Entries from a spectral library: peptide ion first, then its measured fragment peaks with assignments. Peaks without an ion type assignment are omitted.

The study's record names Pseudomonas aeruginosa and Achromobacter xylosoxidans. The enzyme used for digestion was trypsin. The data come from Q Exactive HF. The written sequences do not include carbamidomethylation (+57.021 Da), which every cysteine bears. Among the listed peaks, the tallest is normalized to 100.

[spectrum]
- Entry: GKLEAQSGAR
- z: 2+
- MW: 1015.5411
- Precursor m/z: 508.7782
m/e | I | annotation
:--- | :--- | :---
84.081 | 33 | Imm-K-NH3
86.097 | 11 | Imm-L/I
186.124 | 100 | b2
281.195 | 39 | b3-H2O
299.206 | 37 | b3
390.208 | 17 | y4
500.266 | 12 | parent-NH3(2+)
518.266 | 29 | y5
589.308 | 88 | y6
718.348 | 85 | y7
831.436 | 89 | y8
Estimated probability: 99%